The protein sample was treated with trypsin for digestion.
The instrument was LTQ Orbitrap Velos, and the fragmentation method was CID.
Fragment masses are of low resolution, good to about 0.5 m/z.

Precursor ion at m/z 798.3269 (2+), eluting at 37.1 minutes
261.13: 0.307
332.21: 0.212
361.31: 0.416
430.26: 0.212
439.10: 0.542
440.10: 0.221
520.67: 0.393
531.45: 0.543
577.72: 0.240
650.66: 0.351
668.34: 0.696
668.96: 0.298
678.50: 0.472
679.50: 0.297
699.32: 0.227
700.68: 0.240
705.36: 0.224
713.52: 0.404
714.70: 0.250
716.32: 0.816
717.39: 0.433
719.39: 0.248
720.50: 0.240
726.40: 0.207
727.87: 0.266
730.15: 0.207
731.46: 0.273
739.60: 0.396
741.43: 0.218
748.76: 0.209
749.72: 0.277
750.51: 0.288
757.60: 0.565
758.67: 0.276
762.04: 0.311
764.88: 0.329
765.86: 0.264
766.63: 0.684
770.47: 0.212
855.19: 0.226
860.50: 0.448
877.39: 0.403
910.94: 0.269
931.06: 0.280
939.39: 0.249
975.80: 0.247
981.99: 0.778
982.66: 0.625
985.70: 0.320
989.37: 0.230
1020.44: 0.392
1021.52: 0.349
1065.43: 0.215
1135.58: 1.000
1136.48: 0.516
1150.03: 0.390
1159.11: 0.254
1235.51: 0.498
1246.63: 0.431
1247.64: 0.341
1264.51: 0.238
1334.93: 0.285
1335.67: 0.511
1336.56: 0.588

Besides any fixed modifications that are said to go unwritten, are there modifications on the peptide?
Yes, it has phosphorylation on Y6 and oxidation on M8.

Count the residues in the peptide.
It has 13 residues.

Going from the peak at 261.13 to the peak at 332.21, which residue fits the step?
The residue mass of alanine (A) is 71.04, which matches the gap of 71.08.

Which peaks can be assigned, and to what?
361.31 y3 +VDK, 531.45 y5 +AV, 678.50 y6 +M(ox), 1020.44 y8 +Y(ph)V, 1135.58 y9 +D, 1264.51 y10 +E, 1335.67 y11 +A, 668.34 y11 2+, 261.13 b2 +ME, 332.21 b3 +A, 1065.43 b8, 1235.51 b10 +AV

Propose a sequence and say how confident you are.
1) MEAEDY(ph)VM(ox)AVVDK 99%

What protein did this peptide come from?
Microtubule-associated protein 1B (MAP1B, P46821), residues 1039 to 1051.

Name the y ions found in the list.
y3, y5, y6, y8, y9, y10 and y11.